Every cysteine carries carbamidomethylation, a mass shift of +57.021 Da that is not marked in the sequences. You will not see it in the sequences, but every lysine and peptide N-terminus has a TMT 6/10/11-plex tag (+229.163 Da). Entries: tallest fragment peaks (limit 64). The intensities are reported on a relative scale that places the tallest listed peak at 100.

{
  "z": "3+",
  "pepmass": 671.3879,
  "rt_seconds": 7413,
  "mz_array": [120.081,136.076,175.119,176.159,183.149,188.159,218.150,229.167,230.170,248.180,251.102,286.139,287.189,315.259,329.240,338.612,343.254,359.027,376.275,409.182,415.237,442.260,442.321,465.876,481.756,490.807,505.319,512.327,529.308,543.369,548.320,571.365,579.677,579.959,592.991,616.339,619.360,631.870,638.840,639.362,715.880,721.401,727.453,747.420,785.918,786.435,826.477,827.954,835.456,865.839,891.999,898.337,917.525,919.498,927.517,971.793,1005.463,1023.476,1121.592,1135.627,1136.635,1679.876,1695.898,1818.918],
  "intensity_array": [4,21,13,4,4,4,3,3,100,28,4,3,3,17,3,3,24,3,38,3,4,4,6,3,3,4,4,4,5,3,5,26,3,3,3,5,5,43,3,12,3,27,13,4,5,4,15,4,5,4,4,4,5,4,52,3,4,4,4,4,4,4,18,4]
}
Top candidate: IVEVGPRDGLQNEK
Match probability: 99%
Modified residues: only the fixed ones | Elemental formula: C82[13C]8H152N22[15N]2O27 | Calculated mass: 2011.1468 Da | Mass error: -2.4 ppm | Share of listed intensity explained: 47% | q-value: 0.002 | Precursor neutral mass: 2011.142 Da
Matched peaks: y1 = 376.275; y2 = 505.319; y3 = 619.360; y4 = 747.420; y6 = 917.525; y11(2+) = 721.401; y12(2+) = 785.918; y13(2+) = 835.456; b1 = 343.254; b2 = 442.321; b3 = 571.365; b5 = 727.453; b7(2+) = 490.807; b8(2+) = 548.320; b9-NH3 = 1135.627; a1 = 315.259; a3 = 543.369; internal-EVG = 286.139; intact tag = 230.170; b9-NH3 13C = 1136.635

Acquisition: Sample species: Homo sapiens. Conditions of this sample: material: lung tissue; clinical group: never-smoker lung adenocarcinoma without EGFR or ALK alteration; extract: tryptic peptides, high-pH reversed-phase fraction, global proteome; fraction: 16. The proteins underwent trypsin digestion. Fragmentation was carried out by HCD, with Q Exactive as the instrument.